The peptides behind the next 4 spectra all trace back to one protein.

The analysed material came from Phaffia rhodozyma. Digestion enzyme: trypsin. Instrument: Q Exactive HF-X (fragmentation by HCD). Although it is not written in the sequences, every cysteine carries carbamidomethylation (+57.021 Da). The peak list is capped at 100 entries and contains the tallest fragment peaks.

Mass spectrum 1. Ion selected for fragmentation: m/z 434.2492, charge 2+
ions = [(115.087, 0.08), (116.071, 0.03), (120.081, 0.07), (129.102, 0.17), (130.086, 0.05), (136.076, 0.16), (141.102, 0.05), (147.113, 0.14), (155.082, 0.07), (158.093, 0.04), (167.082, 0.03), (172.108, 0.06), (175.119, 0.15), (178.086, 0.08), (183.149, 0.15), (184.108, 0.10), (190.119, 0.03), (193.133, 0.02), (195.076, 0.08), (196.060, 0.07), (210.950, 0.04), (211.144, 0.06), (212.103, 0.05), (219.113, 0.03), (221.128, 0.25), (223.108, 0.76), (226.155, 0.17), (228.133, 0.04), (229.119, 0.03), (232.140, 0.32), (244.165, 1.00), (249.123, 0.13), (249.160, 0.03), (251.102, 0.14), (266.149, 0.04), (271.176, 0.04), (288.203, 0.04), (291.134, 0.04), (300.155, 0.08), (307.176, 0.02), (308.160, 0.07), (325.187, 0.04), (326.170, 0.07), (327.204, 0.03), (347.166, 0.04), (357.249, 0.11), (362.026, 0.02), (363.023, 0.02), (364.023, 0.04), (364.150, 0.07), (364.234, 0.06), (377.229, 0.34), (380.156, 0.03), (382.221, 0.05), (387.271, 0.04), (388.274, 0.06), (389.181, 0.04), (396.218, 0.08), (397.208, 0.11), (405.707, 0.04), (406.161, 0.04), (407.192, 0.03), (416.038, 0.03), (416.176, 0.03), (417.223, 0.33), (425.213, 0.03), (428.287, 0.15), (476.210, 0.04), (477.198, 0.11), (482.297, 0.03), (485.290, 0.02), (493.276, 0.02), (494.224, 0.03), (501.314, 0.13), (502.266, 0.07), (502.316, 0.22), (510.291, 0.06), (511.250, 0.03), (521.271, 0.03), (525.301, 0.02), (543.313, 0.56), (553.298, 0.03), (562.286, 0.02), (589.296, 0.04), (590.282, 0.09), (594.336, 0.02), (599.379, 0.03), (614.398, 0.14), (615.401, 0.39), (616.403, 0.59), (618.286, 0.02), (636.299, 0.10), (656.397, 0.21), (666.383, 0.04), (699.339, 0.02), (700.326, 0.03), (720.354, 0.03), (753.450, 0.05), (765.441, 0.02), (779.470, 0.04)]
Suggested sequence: NPLDALPK [secure]
Peak labels: y(1) = 147.113 | y(2) = 244.165 | y(3) = 357.249 | y(4) = 428.287 | y(5) = 543.313 | y(6) = 656.397 | y(7) = 753.450 | y(7)^2 = 377.229 | b(2) = 212.103 | b(3) = 325.187 | b(5) = 511.250 | y(1)-H2O = 129.102 | y(1)-NH3 = 130.086 | y(2)-H2O = 226.155 | y(5)-H2O = 525.301 | b(2)-NH3 = 195.076 | b(3)-H2O = 307.176 | b(3)-NH3 = 308.160 | b(5)-NH3 = 494.224 | a(2) = 184.108 | internal LDA = 300.155 | internal PLD = 326.170 | internal PLDA = 397.208 | internal PLDAL = 510.291

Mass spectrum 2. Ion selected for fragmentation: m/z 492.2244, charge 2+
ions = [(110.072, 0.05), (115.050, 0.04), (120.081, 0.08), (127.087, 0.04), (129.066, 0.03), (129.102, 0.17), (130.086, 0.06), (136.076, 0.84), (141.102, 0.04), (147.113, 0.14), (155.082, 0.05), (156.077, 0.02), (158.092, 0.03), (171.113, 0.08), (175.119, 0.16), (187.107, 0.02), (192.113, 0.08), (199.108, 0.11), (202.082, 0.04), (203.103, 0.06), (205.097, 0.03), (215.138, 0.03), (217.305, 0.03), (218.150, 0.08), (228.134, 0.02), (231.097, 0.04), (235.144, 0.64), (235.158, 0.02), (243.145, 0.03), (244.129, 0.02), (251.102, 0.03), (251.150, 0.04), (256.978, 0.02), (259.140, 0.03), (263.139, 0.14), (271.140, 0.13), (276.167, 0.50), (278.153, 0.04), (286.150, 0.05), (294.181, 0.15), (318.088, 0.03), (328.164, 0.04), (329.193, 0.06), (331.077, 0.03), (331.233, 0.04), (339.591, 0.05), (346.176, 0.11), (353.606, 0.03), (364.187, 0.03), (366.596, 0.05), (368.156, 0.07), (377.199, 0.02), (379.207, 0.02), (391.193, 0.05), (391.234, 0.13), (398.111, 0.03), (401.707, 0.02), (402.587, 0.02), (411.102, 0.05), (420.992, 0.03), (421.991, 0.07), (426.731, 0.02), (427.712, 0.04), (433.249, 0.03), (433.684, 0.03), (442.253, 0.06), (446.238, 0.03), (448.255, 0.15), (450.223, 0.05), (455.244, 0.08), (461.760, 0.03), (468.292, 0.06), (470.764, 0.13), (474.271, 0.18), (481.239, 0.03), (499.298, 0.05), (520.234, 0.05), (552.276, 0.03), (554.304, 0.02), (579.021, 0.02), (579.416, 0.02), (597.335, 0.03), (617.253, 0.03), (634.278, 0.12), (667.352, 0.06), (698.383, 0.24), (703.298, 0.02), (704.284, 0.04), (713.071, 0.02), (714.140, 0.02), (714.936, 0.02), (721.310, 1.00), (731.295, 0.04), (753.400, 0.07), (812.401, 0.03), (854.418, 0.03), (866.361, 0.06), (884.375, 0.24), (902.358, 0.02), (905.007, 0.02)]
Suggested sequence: VYSNEDTR [secure]
Peak labels: y(1) = 175.119 | y(2) = 276.167 | y(3) = 391.193 | y(4) = 520.234 | y(5) = 634.278 | y(6) = 721.310 | y(7) = 884.375 | b(2) = 263.139 | y(1)-NH3 = 158.092 | y(2)-NH3 = 259.140 | y(5)-NH3 = 617.253 | y(6)-H2O = 703.298 | y(6)-NH3 = 704.284 | y(7)-H2O = 866.361 | y(7)-H2O^2 = 433.684 | a(2) = 235.144 | internal SN = 202.082 | internal YS = 251.102 | imm Y = 136.076

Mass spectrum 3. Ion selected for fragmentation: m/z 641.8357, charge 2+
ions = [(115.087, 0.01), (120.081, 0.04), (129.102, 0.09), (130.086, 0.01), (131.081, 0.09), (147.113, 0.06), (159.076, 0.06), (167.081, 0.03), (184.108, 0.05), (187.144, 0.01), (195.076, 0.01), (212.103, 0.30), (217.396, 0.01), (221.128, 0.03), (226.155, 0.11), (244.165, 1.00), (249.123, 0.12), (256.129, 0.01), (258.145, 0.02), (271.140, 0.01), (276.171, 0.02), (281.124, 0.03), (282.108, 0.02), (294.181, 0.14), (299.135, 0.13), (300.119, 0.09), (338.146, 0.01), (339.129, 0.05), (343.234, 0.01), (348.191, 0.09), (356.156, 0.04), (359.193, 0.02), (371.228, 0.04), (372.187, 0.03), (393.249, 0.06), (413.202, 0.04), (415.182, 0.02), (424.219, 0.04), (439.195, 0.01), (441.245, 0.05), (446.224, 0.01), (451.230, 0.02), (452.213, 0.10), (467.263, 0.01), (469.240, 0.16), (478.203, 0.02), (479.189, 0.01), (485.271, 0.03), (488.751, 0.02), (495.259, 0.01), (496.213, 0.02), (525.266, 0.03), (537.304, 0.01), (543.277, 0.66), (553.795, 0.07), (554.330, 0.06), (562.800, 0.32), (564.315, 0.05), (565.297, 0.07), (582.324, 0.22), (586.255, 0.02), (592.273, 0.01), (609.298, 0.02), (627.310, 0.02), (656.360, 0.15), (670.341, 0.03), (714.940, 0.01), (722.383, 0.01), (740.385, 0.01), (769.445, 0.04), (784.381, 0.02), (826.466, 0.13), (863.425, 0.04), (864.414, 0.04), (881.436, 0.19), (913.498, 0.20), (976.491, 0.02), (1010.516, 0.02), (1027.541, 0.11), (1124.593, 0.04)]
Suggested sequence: SAPNSGLIPSDPK [secure]
Peak labels: y(1) = 147.113 | y(2) = 244.165 | y(3) = 359.193 | y(4) = 446.224 | y(5) = 543.277 | y(6) = 656.360 | y(7) = 769.445 | y(8) = 826.466 | y(9) = 913.498 | y(10) = 1027.541 | y(11) = 1124.593 | y(11)^2 = 562.800 | b(2) = 159.076 | b(3) = 256.129 | b(7) = 627.310 | y(1)-H2O = 129.102 | y(1)-NH3 = 130.086 | y(2)-H2O = 226.155 | y(5)-H2O = 525.266 | y(10)-NH3 = 1010.516 | y(11)-H2O^2 = 553.795 | b(5)-H2O = 439.195 | b(6)-H2O = 496.213 | b(7)-H2O = 609.298 | b(8)-H2O = 722.383 | a(2) = 131.081 | internal PN-CO = 184.108 | internal PN = 212.103 | internal SGL = 258.145 | internal PNS-H2O = 281.124 | internal PSD-H2O = 282.108 | internal PNS = 299.135 | internal PSD = 300.119 | internal PNSG = 356.156 | internal SGLI = 371.228 | internal NSGL = 372.187 | internal IPSD = 413.202 | internal PNSGL = 469.240 | internal PNSGLI = 582.324

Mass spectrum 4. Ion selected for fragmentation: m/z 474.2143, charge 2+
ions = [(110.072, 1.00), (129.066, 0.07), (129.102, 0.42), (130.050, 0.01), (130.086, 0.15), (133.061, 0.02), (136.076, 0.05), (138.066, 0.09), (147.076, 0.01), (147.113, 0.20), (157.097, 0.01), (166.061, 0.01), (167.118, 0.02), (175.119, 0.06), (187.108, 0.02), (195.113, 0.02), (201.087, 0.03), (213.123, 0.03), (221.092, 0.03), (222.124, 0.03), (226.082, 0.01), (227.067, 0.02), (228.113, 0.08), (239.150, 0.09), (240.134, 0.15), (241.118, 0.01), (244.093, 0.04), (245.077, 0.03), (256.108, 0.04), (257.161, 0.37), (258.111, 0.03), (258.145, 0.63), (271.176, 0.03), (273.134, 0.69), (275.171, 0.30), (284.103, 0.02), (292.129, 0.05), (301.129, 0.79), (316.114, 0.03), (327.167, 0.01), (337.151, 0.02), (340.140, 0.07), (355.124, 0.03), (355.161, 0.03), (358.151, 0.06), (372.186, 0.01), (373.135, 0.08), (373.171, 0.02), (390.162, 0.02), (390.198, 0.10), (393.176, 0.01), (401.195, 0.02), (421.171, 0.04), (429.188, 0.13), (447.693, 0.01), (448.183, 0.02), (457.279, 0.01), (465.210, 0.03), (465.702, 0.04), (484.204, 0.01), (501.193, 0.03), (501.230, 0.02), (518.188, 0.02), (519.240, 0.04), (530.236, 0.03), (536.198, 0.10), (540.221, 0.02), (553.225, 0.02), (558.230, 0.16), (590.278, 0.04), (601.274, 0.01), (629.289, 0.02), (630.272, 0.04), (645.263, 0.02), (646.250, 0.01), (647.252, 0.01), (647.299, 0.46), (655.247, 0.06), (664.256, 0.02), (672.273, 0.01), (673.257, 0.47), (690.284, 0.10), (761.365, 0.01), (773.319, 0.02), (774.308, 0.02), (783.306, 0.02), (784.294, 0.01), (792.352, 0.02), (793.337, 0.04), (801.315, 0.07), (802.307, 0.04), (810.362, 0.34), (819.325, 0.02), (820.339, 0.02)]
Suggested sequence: HYGAEDQK [secure]
Peak labels: y(1) = 147.113 | y(2) = 275.171 | y(3) = 390.198 | y(4) = 519.240 | y(5) = 590.278 | y(6) = 647.299 | y(7) = 810.362 | b(2) = 301.129 | b(3) = 358.151 | b(4) = 429.188 | b(5) = 558.230 | b(6) = 673.257 | b(7) = 801.315 | y(1)-H2O = 129.102 | y(1)-NH3 = 130.086 | y(2)-H2O = 257.161 | y(2)-NH3 = 258.145 | y(3)-H2O = 372.186 | y(3)-NH3 = 373.171 | y(4)-H2O = 501.230 | y(6)-H2O = 629.289 | y(6)-NH3 = 630.272 | y(7)-H2O = 792.352 | y(7)-NH3 = 793.337 | b(3)-H2O = 340.140 | b(5)-H2O = 540.221 | b(6)-H2O = 655.247 | b(7)-H2O = 783.306 | b(7)-NH3 = 784.294 | a(2) = 273.134 | a(4) = 401.195 | a(5) = 530.236 | a(6) = 645.263 | a(7) = 773.319 | precursor-H2O^2 = 465.210 | precursor-NH3^2 = 465.702 | internal GA = 129.066 | internal AE = 201.087 | internal YG = 221.092 | internal ED-H2O = 227.067 | internal DQ = 244.093 | internal ED = 245.077 | internal YGA = 292.129 | internal AED = 316.114 | internal EDQ-H2O = 355.124 | internal EDQ = 373.135 | internal YGAE = 421.171 | imm H = 110.072 | imm Y = 136.076

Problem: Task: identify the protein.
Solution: Translation elongation factor EF-1 gamma (A0A0F7SRQ0).

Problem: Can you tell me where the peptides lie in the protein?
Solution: SAPNSGLIPSDPK (77-89), HYGAEDQK (174-181), NPLDALPK (260-267), VYSNEDTR (278-285).

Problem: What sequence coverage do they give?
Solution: Of 415 residues, they cover 37 (9%).